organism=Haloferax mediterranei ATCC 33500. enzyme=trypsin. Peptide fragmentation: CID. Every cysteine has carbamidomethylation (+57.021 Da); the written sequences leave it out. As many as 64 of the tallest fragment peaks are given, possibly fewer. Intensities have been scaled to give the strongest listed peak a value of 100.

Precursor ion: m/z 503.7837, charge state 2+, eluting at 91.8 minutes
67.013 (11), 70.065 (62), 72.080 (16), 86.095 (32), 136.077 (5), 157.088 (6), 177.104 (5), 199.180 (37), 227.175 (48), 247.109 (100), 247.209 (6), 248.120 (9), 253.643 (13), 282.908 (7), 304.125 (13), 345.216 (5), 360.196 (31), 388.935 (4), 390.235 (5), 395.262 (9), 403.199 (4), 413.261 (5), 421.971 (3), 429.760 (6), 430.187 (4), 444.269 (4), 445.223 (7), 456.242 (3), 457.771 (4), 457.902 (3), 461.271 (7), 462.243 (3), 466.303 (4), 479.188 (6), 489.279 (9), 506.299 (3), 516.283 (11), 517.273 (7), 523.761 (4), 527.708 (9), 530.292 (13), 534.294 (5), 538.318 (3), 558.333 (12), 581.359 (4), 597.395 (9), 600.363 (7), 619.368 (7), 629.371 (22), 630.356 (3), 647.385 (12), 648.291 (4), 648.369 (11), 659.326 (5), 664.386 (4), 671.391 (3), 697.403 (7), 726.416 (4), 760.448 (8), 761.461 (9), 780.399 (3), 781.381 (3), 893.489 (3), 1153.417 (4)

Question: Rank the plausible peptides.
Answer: LIYASVLPM (prob. 0.98)

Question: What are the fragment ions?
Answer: 70.065: Imm-P; 72.080: Imm-V; 86.095: Imm-L/I; 136.077: Imm-Y; 199.180: a2; 227.175: b2; 247.109: y2; 360.196: y3; 390.235: b3; 461.271: b4; 530.292: b5-H2O; 629.371: b6-H2O; 647.385: b6; 760.448: b7; 780.399: y7; 893.489: y8